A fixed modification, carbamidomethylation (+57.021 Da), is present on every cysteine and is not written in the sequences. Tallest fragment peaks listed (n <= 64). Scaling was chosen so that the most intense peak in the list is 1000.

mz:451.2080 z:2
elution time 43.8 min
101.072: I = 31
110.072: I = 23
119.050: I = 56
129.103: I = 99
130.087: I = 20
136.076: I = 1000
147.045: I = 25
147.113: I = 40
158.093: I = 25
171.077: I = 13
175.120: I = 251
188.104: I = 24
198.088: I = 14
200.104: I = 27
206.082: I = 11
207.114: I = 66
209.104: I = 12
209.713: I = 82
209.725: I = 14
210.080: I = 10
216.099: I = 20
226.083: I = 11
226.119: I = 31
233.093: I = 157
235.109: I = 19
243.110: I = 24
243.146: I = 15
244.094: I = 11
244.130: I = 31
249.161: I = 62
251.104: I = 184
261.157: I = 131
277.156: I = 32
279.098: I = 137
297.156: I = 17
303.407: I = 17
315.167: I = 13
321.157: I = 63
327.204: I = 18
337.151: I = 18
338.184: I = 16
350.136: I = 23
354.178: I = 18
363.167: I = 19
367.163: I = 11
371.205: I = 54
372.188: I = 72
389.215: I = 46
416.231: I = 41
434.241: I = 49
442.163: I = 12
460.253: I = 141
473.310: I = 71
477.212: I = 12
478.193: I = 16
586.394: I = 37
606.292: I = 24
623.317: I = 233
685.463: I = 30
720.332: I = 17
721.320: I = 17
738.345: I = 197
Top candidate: YDYAQNK [firm]
Modified residues: none | Monoisotopic mass: 900.3977 Da | Matched intensity: 68% | Bonds covered: 6 of 6 | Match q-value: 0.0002 | Observed mass: 900.401 Da | Order taken from the database: none
Ion assignments: y1 (147.113), y2 (261.157), y3 (389.215), y4 (460.253), y5 (623.317), y6 (738.345), b2 (279.098), b3 (442.163), y1-H2O (129.103), y1-NH3 (130.087), y2-H2O (243.146), y2-NH3 (244.130), y3-H2O (371.205), y3-NH3 (372.188), y5-NH3 (606.292), y6-H2O (720.332), y6-NH3 (721.320), a2 (251.104), internal-AQ (200.104), internal-YA-CO (207.114), internal-YA (235.109), internal-QN (243.110), internal-DYA (350.136), internal-YAQ (363.167), internal-YAQN (477.212), internal-DYAQ (478.193), imm. Q (101.072), imm. Y (136.076)
Probably co-isolated: NTVIPTKK (2+, m/z 450.78): b2 (216.099), b3 (315.167), y4 (473.310), y5 (586.394), y6 (685.463)

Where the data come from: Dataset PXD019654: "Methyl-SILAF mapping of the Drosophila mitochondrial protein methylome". The sample was obtained from Drosophila melanogaster. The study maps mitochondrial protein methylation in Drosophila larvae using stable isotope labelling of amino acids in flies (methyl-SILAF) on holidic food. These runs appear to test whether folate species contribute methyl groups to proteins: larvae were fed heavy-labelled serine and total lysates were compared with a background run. For digestion, trypsin was used. These are HCD spectra.